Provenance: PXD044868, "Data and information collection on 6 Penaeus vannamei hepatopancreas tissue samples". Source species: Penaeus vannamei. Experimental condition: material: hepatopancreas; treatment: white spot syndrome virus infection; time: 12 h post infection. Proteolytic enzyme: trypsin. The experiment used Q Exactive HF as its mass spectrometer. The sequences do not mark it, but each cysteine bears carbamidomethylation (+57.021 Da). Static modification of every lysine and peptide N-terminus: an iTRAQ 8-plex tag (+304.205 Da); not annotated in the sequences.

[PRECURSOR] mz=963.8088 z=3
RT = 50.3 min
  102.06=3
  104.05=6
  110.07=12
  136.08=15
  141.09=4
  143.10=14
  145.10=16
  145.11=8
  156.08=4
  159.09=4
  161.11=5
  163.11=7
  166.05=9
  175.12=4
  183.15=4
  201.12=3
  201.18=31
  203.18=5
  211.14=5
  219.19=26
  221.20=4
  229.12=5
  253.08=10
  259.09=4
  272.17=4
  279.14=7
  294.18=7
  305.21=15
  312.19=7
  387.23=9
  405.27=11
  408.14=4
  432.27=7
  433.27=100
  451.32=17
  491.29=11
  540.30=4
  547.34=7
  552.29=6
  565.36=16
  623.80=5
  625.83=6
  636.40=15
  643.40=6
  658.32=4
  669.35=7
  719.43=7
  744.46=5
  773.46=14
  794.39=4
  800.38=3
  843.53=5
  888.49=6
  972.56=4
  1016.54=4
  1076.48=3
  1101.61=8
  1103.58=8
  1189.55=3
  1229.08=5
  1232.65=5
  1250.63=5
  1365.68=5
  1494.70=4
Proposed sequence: QPLTVEEMYEDFSQDHANK
Certainty: 0.99
Modifications: only the fixed ones | Chemical formula: C112[13C]14H193N31[15N]2O42S | Calculated monoisotopic mass: 2888.4112 Da | Error: -2.3 ppm | Matched intensity: 63% | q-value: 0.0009 | Precursor neutral mass: 2888.405 Da
Explained peaks:
  102.06=3 = imm E
  104.05=6 = imm M
  110.07=12 = imm H
  136.08=15 = imm Y
  141.09=4 = ?
  143.10=14 = ?
  145.10=16 = ?
  145.11=8 = ?
  156.08=4 = ?
  159.09=4 = ?
  161.11=5 = ?
  163.11=7 = ?
  166.05=9 = ?
  175.12=4 = ?
  183.15=4 = internal PL-CO
  201.12=3 = internal TV
  201.18=31 = ?
  203.18=5 = ?
  211.14=5 = internal PL
  219.19=26 = ?
  221.20=4 = ?
  229.12=5 = internal VE
  253.08=10 = ?
  259.09=4 = internal EE
  272.17=4 = ?
  279.14=7 = ?
  294.18=7 = internal PLT-H2O
  305.21=15 = whole tag
  312.19=7 = internal PLT
  387.23=9 = y4^2
  405.27=11 = a1
  408.14=4 = internal YED
  432.27=7 = ?
  433.27=100 = b1
  451.32=17 = y1
  491.29=11 = ?
  540.30=4 = internal PLTVE
  547.34=7 = ?
  552.29=6 = y7^2
  565.36=16 = y2
  623.80=5 = ?
  625.83=6 = y8^2
  636.40=15 = y3
  643.40=6 = b3
  658.32=4 = ?
  669.35=7 = internal PLTVEE
  719.43=7 = ?
  744.46=5 = b4
  773.46=14 = y4
  794.39=4 = ?
  800.38=3 = ?
  843.53=5 = b5
  888.49=6 = y5
  972.56=4 = b6
  1016.54=4 = y6
  1076.48=3 = ?
  1101.61=8 = b7
  1103.58=8 = y7
  1189.55=3 = ?
  1229.08=5 = y18^2
  1232.65=5 = b8
  1250.63=5 = y8
  1365.68=5 = y9
  1494.70=4 = y10